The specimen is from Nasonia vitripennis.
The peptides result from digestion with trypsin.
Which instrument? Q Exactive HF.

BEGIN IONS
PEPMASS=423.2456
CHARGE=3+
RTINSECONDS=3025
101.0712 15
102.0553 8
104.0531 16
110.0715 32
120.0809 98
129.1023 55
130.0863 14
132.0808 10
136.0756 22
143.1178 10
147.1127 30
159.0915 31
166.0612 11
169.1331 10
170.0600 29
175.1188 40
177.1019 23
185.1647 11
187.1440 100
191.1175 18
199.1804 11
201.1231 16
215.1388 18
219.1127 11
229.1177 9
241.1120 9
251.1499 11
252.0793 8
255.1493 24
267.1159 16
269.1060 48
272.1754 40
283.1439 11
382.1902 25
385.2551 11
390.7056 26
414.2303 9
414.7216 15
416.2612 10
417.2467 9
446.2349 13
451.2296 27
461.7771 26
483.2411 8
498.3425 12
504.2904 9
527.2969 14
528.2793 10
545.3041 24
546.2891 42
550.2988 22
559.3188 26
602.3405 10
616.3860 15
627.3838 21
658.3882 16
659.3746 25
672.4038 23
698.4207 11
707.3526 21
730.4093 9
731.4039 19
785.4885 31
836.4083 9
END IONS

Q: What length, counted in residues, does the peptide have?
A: Number of residues: 11.

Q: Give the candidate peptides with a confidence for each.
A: TIMHLIINNAK
ID confidence: firm

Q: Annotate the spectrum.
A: 187.1440 -> a2+, 129.1023 -> y1-H2O+, 110.0715 -> H immonium, 785.4885 -> y7+, 147.1127 -> y1+, 461.7771 -> y8++, 559.3188 -> y5+, 382.1902 -> internal IMH, 672.4038 -> y6+, 215.1388 -> b2+, 104.0531 -> M immonium, 201.1231 -> y2-NH3+, 130.0863 -> y1-NH3+, 527.2969 -> y9++, 446.2349 -> y4+, 483.2411 -> b4+

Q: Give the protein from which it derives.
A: Dynamin (A0A7M7Q164), residues 703 to 713; it is shared, with other genes numbering 13.

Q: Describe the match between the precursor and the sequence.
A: We calculate m/z 423.2446, so the error is +2.5 ppm.

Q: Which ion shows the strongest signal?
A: Ion a2+ is the peak at m/z 187.1440: the first 2 residues (TI), charge 1+, minus CO.